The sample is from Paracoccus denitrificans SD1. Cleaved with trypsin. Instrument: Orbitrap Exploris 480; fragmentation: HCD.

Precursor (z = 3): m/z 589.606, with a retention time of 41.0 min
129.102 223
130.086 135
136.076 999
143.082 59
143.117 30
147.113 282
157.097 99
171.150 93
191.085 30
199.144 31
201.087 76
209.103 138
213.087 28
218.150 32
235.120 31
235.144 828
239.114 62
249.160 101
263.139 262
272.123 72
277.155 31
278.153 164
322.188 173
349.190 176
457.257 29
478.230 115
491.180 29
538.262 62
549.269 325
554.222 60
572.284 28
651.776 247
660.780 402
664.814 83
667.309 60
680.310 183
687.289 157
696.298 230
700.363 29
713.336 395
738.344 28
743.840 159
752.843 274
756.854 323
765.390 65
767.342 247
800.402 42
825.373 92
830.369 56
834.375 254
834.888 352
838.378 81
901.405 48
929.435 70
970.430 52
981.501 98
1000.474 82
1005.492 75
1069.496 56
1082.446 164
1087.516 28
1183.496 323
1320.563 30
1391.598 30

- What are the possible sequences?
  VYIAHTDEASMAEAMK (99%)

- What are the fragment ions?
  136.076 (Y immonium) | 235.144 (a2) | 660.780 (y12 2+) | 549.269 (y5) | 1183.496 (y11) | 147.113 (y1) | 752.843 (y14 2+) | 263.139 (b2) | 834.375 (y15 2+) | 767.342 (y7) | 651.776 (y12-H2O 2+) | 696.298 (y13 2+) | 129.102 (y1-H2O) | 680.310 (y6) | 349.190 (y3) | 322.188 (int IAH) | 1082.446 (y10) | 278.153 (y2) | 743.840 (y14-H2O 2+) | 687.289 (y13-H2O 2+) | 209.103 (int AH) | 130.086 (y1-NH3) | 478.230 (y4) | 249.160 (int YI-CO) | 825.373 (y15-H2O 2+) | 1000.474 (b9) | 838.378 (y8) | 201.087 (int EA) | 272.123 (int AEA) | 929.435 (b8) | 239.114 (int HT) | 1069.496 (b10-H2O) | 277.155 (int YI) | 1391.598 (y13) | 1320.563 (y12)